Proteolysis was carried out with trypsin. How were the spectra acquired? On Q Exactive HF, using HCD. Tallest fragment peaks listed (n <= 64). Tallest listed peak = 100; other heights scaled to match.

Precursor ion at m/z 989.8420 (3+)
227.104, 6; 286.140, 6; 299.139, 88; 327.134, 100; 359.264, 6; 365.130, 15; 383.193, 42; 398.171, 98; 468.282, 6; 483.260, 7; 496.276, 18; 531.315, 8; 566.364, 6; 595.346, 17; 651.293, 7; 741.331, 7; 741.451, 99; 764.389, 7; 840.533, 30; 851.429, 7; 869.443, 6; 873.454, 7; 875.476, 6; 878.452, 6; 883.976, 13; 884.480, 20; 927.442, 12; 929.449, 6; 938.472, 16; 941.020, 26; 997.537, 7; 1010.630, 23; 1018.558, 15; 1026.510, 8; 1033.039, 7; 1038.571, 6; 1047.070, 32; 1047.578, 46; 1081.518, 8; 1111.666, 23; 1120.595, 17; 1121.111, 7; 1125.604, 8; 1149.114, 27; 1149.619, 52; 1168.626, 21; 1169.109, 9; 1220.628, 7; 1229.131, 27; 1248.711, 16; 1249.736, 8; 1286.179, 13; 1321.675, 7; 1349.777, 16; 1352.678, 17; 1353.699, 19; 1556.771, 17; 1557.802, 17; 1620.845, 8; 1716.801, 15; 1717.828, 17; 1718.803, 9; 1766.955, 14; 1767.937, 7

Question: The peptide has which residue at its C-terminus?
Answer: Lysine, symbol K.

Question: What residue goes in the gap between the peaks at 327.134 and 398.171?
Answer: Gap of 71.037 observed, consistent with residue mass 71.037 for alanine (A).

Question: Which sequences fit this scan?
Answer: YYALC(cam)GFGGVLSC(cam)GLTHTAVVPLD(cam)LVK
ID confidence: 90%

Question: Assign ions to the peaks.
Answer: 327.13 (b2), 741.45 (y6), 398.17 (b3), 299.14 (a2), 1149.62 (y22++ isotope), 1047.58 (y20++ isotope), 383.19 (int. PLD(cam)), 1047.07 (y20++), 840.53 (y7), 1149.11 (y22++), 1229.13 (y23++), 1111.67 (y10), 1010.63 (y9), 884.48 (y16++ isotope), 496.28 (int. PLD(cam)L), 1352.68 (b25-H2O++), 1120.60 (y21++), 595.35 (int. PLD(cam)LV), 1349.78 (y12), 1248.71 (y11), 1018.56 (y19++), 365.13 (int. C(cam)GF), 1766.96 (y16), 883.98 (y16++), 531.32 (y4), 1220.63 (y23-NH3++), 1038.57 (y20-NH3++), 359.26 (y3), 286.14 (int. LD(cam)), 875.48 (y16-NH3++)

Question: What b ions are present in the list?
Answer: b2 and b3.

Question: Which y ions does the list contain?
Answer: y3, y4, y6, y7, y9, y10, y11, y12, y16, y19, y20, y21, y22 and y23.